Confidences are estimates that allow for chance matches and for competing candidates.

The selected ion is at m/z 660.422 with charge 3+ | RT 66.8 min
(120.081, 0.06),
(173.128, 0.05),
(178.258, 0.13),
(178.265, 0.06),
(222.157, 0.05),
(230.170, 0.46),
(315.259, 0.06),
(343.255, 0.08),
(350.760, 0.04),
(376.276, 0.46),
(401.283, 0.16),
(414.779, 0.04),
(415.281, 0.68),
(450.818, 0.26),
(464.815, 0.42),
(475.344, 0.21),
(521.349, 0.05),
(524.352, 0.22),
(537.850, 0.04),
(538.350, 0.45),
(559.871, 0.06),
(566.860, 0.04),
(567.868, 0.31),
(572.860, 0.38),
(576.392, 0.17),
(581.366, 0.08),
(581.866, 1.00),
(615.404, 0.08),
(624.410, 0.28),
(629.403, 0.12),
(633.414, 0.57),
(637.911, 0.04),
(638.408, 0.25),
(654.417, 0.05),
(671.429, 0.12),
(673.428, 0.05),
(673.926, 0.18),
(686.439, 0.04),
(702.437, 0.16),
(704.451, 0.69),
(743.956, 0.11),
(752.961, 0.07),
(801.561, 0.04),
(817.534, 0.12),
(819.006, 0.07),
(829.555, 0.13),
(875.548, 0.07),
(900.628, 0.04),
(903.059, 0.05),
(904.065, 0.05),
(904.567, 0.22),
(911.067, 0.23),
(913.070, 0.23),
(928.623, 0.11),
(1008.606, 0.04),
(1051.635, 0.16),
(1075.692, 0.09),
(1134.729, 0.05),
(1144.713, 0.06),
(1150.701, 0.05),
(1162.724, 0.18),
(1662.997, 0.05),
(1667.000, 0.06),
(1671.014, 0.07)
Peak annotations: y1 (376.276), y2 (475.344), y3 (576.392), y4 (633.414), y5 (704.451), y6 (817.534), y7 (904.567), y8 (1051.635), y9 (1150.701), y11 2+ (819.006), b1 (343.255), b2 2+ (350.760), b3 (829.555), b3 2+ (415.281), b4 (928.623), b4 2+ (464.815), b5 (1075.692), b5 2+ (538.350), b6 (1162.724), b6 2+ (581.866), b7 2+ (638.408), b8 2+ (673.926), b9 2+ (702.437), b10 2+ (752.961), y4-H2O (615.404), y5-H2O (686.439), b6-H2O (1144.713), b6-H2O 2+ (572.860), b7-H2O 2+ (629.403), b10-H2O 2+ (743.956), a1 (315.259), a3 (801.561), a4 (900.628), a6 (1134.729), precursor-H2O 3+ (654.417), immonium F (120.081), whole tag (230.170)
Assignment: (tmt)-LK(tmt)EVFSIAGTVK(tmt), 0.99
Modifications: a TMT 6/10/11-plex tag on the N-terminus, a TMT 6/10/11-plex tag on K2 and a TMT 6/10/11-plex tag on K12
Molecular formula: C84[13C]12H162N17[15N]3O23
Calculated monoisotopic mass: 1978.2435 Da
Backbone bonds with an ion: 11 of 11
Precursor neutral mass: 1978.244 Da
Residues whose order the peaks leave open: none

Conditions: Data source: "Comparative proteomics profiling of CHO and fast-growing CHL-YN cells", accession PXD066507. The sample originates from Cricetulus griseus. The sample: tmt channels: CHO-K1-IgG cells, CHL-YN-IgG cells, lung tissue (triplicates); fraction: 23. Proteolytic enzyme: trypsin. The mass spectrometer used was Orbitrap Fusion Lumos, with HCD as the fragmentation method.